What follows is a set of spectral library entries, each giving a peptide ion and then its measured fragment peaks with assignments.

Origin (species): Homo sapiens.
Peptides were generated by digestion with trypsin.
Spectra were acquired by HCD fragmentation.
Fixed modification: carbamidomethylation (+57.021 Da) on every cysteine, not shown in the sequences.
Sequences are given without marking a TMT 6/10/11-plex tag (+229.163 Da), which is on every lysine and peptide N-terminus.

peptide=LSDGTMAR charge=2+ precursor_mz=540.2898
BEGIN PEAKS
"110.0712","61"
"112.0869","147" imm. R-NH3
"114.0661","73"
"115.0866","89"
"116.0706","175"
"136.0756","110"
"147.1129","79"
"157.1083","45" y1-H2O
"158.0924","272" y1-NH3
"169.0973","65"
"173.1496","49"
"175.1190","999" y1
"176.1596","49"
"186.1529","49"
"188.1596","103"
"229.1298","125" y2-NH3
"230.1703","820" intact tag
"240.1346","61"
"248.1809","93"
"269.1239","52"
"272.1724","58"
"276.1668","208"
"286.1515","63"
"301.2066","49"
"315.2598","121" a1
"329.1896","53"
"343.2548","164" b1
"360.1703","64" y3-NH3
"376.2761","90"
"393.2341","62"
"430.2864","73" b2
"473.3288","64"
"474.2917","44"
"508.2947","356"
"522.2783","73"
"529.3188","77"
"531.2834","70" p-H2O++
"535.2661","606" y5
"545.3131","230" b3
"558.3370","85"
"588.3426","52"
"593.3130","172"
"602.3349","152" b4
"650.2907","49" y6
"657.3672","83"
"659.3536","60"
"664.3503","298"
"675.3882","176" a5
"685.3734","80" b5-H2O
"687.3788","54"
"703.3826","450" b5
"737.3245","188" y7
"777.4377","89"
"804.3912","92"
"806.4344","60"
"834.4234","170" b6
"850.4142","102"
"857.4545","71"
"904.4262","81"
"905.4453","81"
"907.4327","69"
"921.4462","204"
"922.4494","521"
"924.4595","237"
END PEAKS
Probability: 99%

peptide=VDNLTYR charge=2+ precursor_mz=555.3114
BEGIN PEAKS
"112.0871","133" imm. R-NH3
"115.0867","92"
"116.0707","139"
"136.0758","711" imm. Y
"147.1129","185"
"158.0925","331" y1-NH3
"175.1191","999" y1
"175.1562","48"
"186.1529","49"
"188.1599","89"
"206.0927","143"
"228.1350","47" int(NL)
"230.0773","96" int(DN)
"230.1502","204"
"230.1705","763" intact tag
"237.1235","198" int(TY-CO)
"258.1449","133"
"265.1186","78" int(TY)
"301.2438","155" a1
"321.1561","251" y2-NH3
"329.2388","194" b1
"338.1823","143" y2
"343.2549","129"
"372.2813","57"
"376.2760","126"
"422.2041","103" y3-NH3
"439.2305","89" y3
"444.2658","588" b2
"456.3384","140"
"523.3121","105"
"527.3401","53"
"530.3139","94" a3
"533.2985","141"
"539.3392","104"
"546.3082","83" p-H2O++
"552.3142","85" y4
"558.3090","907" b3
"629.3909","49"
"643.3976","314" a4
"649.3304","107" y5-NH3
"656.3817","153"
"657.3849","192"
"666.3574","757" y5
"671.3924","498" b4
"720.3828","69"
"721.3837","121"
"728.4096","160"
"744.4461","89" a5
"754.4308","238" b5-H2O
"764.3591","57" y6-NH3
"770.4670","95"
"772.4411","313" b5
"781.3844","297" y6
"852.5058","73"
"880.4528","178"
"899.5098","69"
"907.5107","53"
"908.4626","56"
"934.4697","98"
"935.4750","108"
"937.4803","75"
"951.4885","207"
"952.4885","804"
"954.5004","446"
END PEAKS
Probability: 99%